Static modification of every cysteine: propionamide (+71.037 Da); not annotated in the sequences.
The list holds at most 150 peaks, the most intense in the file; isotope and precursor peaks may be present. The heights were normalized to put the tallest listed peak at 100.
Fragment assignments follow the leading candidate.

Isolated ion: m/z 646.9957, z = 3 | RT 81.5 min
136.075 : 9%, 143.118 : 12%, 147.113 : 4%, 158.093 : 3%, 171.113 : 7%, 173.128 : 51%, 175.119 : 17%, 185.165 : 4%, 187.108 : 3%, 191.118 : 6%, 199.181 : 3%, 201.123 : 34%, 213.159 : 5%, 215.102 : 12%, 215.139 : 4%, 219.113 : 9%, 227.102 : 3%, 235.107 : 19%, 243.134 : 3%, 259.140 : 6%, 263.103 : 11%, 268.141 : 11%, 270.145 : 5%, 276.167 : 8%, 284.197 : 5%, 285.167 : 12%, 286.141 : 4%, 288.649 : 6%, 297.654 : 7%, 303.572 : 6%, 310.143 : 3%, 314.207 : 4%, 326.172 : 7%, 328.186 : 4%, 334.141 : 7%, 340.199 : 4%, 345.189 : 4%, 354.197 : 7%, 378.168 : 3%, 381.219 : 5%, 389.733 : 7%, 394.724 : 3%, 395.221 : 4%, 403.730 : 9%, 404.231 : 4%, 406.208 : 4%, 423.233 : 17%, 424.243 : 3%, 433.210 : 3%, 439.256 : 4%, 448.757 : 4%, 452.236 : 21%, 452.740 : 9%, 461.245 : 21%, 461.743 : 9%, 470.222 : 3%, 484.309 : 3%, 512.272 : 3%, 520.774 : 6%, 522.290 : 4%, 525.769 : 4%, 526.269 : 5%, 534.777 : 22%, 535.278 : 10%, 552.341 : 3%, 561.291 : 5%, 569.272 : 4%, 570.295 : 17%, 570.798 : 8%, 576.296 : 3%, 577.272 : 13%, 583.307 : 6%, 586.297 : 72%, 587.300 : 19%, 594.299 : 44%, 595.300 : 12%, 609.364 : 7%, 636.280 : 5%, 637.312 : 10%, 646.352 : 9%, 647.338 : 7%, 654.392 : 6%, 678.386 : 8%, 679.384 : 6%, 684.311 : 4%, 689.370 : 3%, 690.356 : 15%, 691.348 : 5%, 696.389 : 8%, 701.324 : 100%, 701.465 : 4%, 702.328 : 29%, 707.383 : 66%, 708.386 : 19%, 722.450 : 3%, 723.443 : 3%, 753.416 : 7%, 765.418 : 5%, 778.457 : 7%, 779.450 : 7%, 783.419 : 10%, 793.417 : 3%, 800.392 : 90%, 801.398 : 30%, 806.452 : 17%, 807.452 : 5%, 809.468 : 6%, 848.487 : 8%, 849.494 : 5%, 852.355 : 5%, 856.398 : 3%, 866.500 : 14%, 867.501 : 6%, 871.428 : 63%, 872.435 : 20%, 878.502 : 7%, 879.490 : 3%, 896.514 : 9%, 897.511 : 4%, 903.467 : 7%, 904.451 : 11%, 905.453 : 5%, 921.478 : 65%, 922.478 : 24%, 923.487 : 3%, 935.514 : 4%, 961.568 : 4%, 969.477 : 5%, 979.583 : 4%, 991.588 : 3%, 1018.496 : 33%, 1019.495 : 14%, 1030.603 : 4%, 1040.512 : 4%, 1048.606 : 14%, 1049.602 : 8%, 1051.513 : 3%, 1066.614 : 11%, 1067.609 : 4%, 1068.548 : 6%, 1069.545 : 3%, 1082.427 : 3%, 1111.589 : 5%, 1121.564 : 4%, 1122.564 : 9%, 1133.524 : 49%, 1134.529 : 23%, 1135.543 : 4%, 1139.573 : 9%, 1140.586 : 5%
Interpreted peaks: 701.324 y5, 800.392 y6, 586.297 y4, 707.383 b6, 921.478 b8, 871.428 y7, 1133.524 y9, 594.299 b5, 1018.496 y8, 801.398 y6 M+1, 702.328 y5 M+1, 922.478 b8 M+1, 1134.529 y9 M+1, 534.777 b9++, 461.245 b8++, 452.236 b8-H2O++, 872.435 y7 M+1, 587.300 y4 M+1, 708.386 b6 M+1, 235.107 internal-DF-CO, 570.295 b10++, 175.119 y1, 806.452 b7, 423.233 y3, 690.356 b6-NH3, 1019.495 y8 M+1, 577.272 b5-NH3, 143.118 internal-AV-CO, 285.167 b2, 595.300 b5 M+1, 215.102 internal-VD, 263.103 internal-DF, 268.141 b2-NH3, 904.451 b8-NH3, 535.278 b9++ M+1, 461.743 b8++ M+1, 1139.573 b10, 1122.564 b10-NH3, 136.075 imm Y, 403.730 b7++, 452.740 b8-H2O++ M+1, 219.113 internal-FA, 276.167 y2, 570.798 b10++ M+1, 326.172 internal-PDL, 334.141 internal-DFA, 903.467 b8-H2O, 778.457 a7, 171.113 internal-AV, 354.197 b6++, 297.654 b5++, 288.649 b5-H2O++, 191.118 internal-FA-CO, 1068.548 b9, 259.140 y2-NH3, 679.384 a6, 807.452 b7 M+1, 561.291 b10-H2O++, 905.453 b8-NH3 M+1, 1111.589 a10, 213.159 internal-LV, 526.269 b9-NH3++, 1140.586 b10 M+1, 1135.543 y9 M+2, 345.189 b6-H2O++, 525.769 b9-H2O++, 185.165 internal-LV-CO, 404.231 b7++ M+1, 406.208 y3-NH3, 286.141 internal-AVD, 569.272 y4-NH3, 1121.564 b10-H2O, 522.290 internal-PPDLV, 328.186 internal-DLV, 689.370 b6-H2O, 433.210 internal-VDFA, 187.108 internal-VD-CO, 394.724 b7-H2O++, 378.168 internal-VDY, 1051.513 b9-NH3, 1069.545 b9 M+1, 923.487 b8 M+2, 158.093 y1-NH3
Peptide: QRPPDLVDFAVDYFTR (firm)
Modifications: none
Chemical formula: C89H131N23O26
Precursor mass error: +0.9 ppm
Share of listed intensity explained: 75%
Backbone bonds with an ion: 12 of 15
Protein: cAMP-dependent protein kinase type II-alpha regulatory subunit (PRKAR2A, P00515)
Precursor neutral mass: 1937.965 Da
Order taken from the database: Q1-R2, P3-D5

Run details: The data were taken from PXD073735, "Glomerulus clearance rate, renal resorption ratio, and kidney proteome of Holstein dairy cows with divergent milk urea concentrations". The material is from Bos taurus. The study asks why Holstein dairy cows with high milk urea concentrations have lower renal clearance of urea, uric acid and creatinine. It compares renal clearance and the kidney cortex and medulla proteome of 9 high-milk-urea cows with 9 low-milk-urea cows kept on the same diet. Sample conditions: strain: German Holstein; material: kidney cortex and medulla; medium: total mixed ration, 15% crude protein. Protease for the digest: trypsin. The spectra were recorded on Q Exactive HF.